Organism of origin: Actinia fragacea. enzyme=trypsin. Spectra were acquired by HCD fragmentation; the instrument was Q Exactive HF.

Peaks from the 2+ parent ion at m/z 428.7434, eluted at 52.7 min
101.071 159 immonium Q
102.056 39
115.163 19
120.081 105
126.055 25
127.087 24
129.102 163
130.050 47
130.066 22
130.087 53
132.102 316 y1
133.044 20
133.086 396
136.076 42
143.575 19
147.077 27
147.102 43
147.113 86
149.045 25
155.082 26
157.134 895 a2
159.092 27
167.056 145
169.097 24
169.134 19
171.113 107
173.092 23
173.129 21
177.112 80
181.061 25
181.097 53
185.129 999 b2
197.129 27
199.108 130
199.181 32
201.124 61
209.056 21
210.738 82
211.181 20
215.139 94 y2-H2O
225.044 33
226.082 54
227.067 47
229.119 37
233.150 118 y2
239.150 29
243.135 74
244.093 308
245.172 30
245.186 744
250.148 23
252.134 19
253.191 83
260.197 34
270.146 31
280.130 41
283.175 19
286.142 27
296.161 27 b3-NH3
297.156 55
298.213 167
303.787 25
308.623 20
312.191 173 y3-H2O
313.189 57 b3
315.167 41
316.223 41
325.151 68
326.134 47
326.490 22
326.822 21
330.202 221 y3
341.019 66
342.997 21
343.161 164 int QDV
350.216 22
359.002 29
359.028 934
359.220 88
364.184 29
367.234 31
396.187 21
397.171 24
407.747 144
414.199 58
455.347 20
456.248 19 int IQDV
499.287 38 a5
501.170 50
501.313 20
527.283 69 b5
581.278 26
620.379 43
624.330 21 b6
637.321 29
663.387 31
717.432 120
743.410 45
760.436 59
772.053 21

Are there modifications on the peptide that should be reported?
No reportable modification.

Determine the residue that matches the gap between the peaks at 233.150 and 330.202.
Between the peaks lies a gap of 97.052, matching proline (P), for which the residue mass is 97.053.

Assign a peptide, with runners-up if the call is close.
AIQDVPTL
Estimated probability: 90%

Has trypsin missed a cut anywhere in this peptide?
Zero.

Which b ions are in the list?
b2, b3, b5 and b6.

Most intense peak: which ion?
The ion b2 accounts for m/z 185.129: the first 2 residues (AI), charge 1+.

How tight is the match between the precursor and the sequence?
Calculated m/z: 428.7424; error: +2.4 ppm.